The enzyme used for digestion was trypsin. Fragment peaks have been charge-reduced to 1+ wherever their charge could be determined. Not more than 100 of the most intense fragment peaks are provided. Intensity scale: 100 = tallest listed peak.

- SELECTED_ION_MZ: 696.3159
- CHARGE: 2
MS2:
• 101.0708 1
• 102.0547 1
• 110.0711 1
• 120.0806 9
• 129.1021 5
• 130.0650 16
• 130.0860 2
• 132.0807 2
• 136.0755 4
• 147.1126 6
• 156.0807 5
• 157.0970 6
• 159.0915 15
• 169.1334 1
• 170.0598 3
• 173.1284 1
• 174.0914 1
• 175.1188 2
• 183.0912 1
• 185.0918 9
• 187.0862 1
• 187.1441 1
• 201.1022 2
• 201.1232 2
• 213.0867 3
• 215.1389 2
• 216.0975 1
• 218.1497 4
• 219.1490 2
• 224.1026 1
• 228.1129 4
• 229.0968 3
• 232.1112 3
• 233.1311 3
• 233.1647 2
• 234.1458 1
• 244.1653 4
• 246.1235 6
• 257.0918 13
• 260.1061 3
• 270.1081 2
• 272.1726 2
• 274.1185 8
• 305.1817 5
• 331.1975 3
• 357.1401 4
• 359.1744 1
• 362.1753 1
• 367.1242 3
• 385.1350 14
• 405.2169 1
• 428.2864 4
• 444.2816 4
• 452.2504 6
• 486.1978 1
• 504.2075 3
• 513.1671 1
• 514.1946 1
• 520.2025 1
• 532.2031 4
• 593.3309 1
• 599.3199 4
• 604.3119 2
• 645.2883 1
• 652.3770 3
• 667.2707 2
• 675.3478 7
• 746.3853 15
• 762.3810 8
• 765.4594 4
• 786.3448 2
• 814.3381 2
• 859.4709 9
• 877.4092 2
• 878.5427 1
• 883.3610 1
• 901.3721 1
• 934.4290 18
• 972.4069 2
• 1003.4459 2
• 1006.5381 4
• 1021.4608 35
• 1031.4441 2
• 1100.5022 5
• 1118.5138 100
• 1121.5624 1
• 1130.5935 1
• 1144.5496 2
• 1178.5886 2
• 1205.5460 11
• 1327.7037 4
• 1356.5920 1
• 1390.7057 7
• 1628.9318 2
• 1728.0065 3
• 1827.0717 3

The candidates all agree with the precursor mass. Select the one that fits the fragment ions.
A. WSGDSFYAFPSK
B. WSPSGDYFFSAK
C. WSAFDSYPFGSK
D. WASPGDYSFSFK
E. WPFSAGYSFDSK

Best fit: B

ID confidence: 99%
Marked peaks: y10+ 1118.5138, y9+ 1021.4608, y8+ 934.4290, Imm-W 159.0915, y11+ 1205.5460, Imm-F 120.0806, int SP 185.0918, y6+ 762.3810, b2+ 274.1185, y1+ 147.1126, int SP-CO 157.0970, a2+ 246.1235, y4+ 452.2504, y3+ 305.1817, y1-H2O+ 129.1021, y10-H2O+ 1100.5022, y5+ 599.3199, int PSGD 357.1401, Imm-Y 136.0755, y2+ 218.1497, int PSGDYF 667.2707, y9-H2O+ 1003.4459, y7+ 877.4092, y1-NH3+ 130.0860, y2-NH3+ 201.1232, int PSGDY 520.2025